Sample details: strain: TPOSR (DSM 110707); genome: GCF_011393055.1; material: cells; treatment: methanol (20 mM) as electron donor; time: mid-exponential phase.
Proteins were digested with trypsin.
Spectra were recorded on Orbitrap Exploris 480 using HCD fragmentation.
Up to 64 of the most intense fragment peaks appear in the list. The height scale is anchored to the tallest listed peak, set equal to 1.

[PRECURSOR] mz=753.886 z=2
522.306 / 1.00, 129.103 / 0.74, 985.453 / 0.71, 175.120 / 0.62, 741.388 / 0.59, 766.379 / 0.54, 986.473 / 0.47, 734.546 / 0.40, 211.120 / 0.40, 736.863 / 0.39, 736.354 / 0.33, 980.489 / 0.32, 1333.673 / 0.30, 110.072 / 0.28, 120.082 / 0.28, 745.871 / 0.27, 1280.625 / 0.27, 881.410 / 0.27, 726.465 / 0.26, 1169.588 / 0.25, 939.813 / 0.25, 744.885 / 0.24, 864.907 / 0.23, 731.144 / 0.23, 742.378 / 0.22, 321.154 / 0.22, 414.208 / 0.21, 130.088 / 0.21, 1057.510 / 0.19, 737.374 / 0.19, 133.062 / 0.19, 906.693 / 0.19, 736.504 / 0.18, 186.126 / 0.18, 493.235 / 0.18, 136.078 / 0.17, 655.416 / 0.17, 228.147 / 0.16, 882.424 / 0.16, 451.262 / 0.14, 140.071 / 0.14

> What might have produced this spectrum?
#1 ARGELVDEDALYR (prob. 99%)

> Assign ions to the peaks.
imm(Y) (136.078); y1 (175.120); b2-NH3 (211.120); b2 (228.147); y2-NH3 (321.154); b4 (414.208); y3 (451.262); b9^2+ (493.235); y4 (522.306); b7 (741.388); precursor-H2O^2+ (744.885); y6 (766.379); y7 (881.410); b9 (985.453); b11 (1169.588)

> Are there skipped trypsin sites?
The sequence shows 1: after R2.

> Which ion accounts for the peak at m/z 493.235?
It is b9^2+ at m/z 493.235: the first 9 residues (ARGELVDED), charge 2+.

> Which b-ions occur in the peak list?
b2, b4, b7, b9 and b11.

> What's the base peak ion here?
The peak at m/z 522.306 belongs to y4, i.e. the last 4 residues (ALYR), charge 1+.